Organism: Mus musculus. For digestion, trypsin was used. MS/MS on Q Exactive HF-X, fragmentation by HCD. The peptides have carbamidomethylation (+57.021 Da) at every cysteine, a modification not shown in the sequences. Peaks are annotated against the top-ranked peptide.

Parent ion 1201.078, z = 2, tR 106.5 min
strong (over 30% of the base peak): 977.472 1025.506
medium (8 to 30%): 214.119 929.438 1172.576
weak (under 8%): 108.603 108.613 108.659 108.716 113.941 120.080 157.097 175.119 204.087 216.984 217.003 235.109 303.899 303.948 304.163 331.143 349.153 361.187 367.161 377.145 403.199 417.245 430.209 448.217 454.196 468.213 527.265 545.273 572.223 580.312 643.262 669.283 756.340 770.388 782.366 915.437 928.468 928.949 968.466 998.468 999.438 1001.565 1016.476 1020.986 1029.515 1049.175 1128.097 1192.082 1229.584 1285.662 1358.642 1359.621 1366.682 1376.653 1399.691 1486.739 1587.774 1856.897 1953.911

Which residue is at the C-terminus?
It is arginine (R).

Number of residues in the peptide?
21 residues.

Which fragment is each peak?
y(1) +R at 175.119; y(2) +E at 304.163; y(3) +L at 417.245; y(4) +Y at 580.312; y(5) +W[Trp->Kynurenin] at 770.388; y(7) +GT at 928.468; y(8) +P at 1025.506; y(9) +F at 1172.576; y(10) +L at 1285.662; y(11) +N at 1399.691; y(12) +S at 1486.739; y(13) +T at 1587.774; y(16) +PGD at 1856.897; y(16)²⁺ at 928.949; y(17) +P at 1953.911; y(17)²⁺ at 977.472; y(18)²⁺ +S at 1020.986; b(2) +VN at 214.119; b(3) +F at 361.187; b(4) +S at 448.217; b(5) +P at 545.273; b(9) at 915.437; b(12) +SNL at 1229.584; b(13) +F at 1376.653; y(17)-H2O²⁺ at 968.466; b(4)-H2O at 430.209; b(5)-H2O at 527.265; b(13)-H2O at 1358.642; b(13)-NH3 at 1359.621; parent-H2O²⁺ at 1192.082; int FS at 235.109; int NFS-H2O at 331.143; int NFS at 349.153; int PPGD at 367.161; int FPGT at 403.199; int PPGDT at 468.213; F immonium at 120.080

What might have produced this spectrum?
VNFSPPGDTSNLFPGTW[Trp->Kynurenin]YLER, probability 0.90

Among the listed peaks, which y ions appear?
y1, y2, y3, y4, y5, y7, y8, y9, y10, y11, y12, y13, y16, y17 and y18.

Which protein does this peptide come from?
Hydroxymethylglutaryl-CoA synthase, mitochondrial (Hmgcs2, P54869), residues 474 to 494.